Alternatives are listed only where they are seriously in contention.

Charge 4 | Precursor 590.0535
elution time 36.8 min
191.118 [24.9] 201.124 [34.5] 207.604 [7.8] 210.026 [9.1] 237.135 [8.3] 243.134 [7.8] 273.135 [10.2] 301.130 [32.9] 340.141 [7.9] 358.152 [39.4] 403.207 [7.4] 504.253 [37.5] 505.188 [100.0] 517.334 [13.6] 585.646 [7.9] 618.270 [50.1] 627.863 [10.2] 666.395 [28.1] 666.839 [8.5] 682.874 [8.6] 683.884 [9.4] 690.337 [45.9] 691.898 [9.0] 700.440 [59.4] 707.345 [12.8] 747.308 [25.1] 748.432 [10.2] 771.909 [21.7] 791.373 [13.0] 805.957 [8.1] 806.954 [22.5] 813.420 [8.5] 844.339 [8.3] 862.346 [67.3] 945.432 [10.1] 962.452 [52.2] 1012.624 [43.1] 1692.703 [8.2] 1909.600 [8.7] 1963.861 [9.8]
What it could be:
  HYGM[+15.9949]LEDIQQNPSKPTNLKK, more likely than not, 65%
  HYGM[+15.9949]LEDIQQNPSKPTNIKK, less likely, 35%
Precursor neutral mass: 2356.185 Da
Fragment ions, taking the likeliest candidate: {"internal LE": 243.134, "a2": 273.135, "b2": 301.130, "b3-H2O": 340.141, "b3": 358.152, "b4": 505.188, "b5": 618.270, "y11^2": 627.863, "y12-H2O^2": 682.874, "y12^2": 691.898, "y6": 700.440, "b6": 747.308, "y13^2": 748.432, "y14^2": 805.957, "b7-H2O": 844.339, "b7": 862.346, "y9": 1012.624}

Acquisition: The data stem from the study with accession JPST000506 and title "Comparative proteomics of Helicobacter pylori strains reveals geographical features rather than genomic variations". Conditions of this sample: organism: Helicobacter pylori. Enzymatic digestion was performed using trypsin.